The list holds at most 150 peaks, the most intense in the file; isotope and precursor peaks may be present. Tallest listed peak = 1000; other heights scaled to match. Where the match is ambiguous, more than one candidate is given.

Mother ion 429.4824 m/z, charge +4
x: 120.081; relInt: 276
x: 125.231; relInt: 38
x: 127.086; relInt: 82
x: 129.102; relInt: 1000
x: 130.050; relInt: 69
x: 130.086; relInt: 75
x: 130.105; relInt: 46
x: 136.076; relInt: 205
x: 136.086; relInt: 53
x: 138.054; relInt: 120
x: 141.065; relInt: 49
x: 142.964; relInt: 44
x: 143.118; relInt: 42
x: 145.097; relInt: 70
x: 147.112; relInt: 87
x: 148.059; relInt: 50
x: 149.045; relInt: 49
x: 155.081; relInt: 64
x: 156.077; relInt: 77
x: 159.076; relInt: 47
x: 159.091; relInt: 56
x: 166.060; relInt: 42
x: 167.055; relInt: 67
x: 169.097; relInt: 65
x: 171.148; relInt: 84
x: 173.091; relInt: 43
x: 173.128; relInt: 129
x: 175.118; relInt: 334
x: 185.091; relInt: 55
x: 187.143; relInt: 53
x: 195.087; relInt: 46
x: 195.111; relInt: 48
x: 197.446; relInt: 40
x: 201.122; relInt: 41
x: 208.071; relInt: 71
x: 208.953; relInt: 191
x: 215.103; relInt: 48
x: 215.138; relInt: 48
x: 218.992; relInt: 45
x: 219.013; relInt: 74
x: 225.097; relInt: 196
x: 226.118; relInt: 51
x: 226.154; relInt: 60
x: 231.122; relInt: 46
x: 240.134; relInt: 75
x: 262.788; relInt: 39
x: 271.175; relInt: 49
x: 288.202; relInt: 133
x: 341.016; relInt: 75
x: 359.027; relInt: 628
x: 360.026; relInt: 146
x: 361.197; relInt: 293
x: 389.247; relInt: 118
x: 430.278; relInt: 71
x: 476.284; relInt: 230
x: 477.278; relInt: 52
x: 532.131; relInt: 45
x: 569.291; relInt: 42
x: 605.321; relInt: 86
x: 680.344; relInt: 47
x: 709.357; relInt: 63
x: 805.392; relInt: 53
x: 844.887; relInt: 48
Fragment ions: 175.118 = y1, 476.284 = y4, 225.097 = b2, 288.202 = y2, 389.247 = y3, 605.321 = y5, 709.357 = b7, 271.175 = y2-NH3
ID: SHGKEAVKTTAESTLR (prob. 0.90)
Monoisotopic mass: 1713.9010 Da | Precursor error: -0.3 ppm | Intensity explained: 18% | Backbone bonds with an ion: 7 of 15 | Neutral mass: 1713.900 Da | Residues the ladder does not order: S1-H2, G3-V7, K8-A11

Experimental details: Sample details: material: conidial surface peptides (trypsin shaving); medium: potato dextrose agar. Proteins were proteolysed with trypsin. Spectra were acquired on Q Exactive HF.